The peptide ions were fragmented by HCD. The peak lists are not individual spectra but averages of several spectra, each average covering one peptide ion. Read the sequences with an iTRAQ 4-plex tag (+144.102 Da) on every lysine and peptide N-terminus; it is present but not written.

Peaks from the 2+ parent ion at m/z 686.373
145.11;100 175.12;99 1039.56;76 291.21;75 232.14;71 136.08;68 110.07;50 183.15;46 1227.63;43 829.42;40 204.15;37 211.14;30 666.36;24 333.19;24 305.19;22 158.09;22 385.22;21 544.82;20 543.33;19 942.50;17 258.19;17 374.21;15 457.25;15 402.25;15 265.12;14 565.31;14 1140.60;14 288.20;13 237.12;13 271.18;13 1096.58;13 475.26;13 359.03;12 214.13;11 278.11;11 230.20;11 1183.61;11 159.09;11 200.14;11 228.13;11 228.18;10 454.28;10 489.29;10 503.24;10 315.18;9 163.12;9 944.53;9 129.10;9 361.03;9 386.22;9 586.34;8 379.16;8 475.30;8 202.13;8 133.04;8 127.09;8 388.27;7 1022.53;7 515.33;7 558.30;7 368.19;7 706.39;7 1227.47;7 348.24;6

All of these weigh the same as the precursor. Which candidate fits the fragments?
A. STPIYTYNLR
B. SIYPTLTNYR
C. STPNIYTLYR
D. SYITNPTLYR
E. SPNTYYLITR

A
Matched b and y ions stand at 13 for A, 5 for B, 6 for C, 4 for D and 5 for E.

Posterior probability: 0.99
What each peak is: 145.11 -> tag ion; 175.12 -> y1; 1039.56 -> y8; 232.14 -> b1; 136.08 -> imm(Y); 183.15 -> PI-CO internal; 829.42 -> y6; 204.15 -> a1; 211.14 -> PI internal; 666.36 -> y5; 333.19 -> b2; 305.19 -> a2; 158.09 -> y1-NH3; 385.22 -> y3-NH3; 543.33 -> b4; 942.50 -> y7; 374.21 -> PIY internal; 402.25 -> y3; 265.12 -> YT internal; 565.31 -> y4; 1140.60 -> y9; 288.20 -> y2; 237.12 -> YT-CO internal; 271.18 -> y2-NH3; 475.26 -> TPIY internal; 278.11 -> YN internal; 200.14 -> NL-CO internal; 228.13 -> NL internal; 315.18 -> b2-H2O; 386.22 -> y3-NH3 13C; 379.16 -> TYN internal; 1022.53 -> y8-NH3; 515.33 -> a4; 706.39 -> b5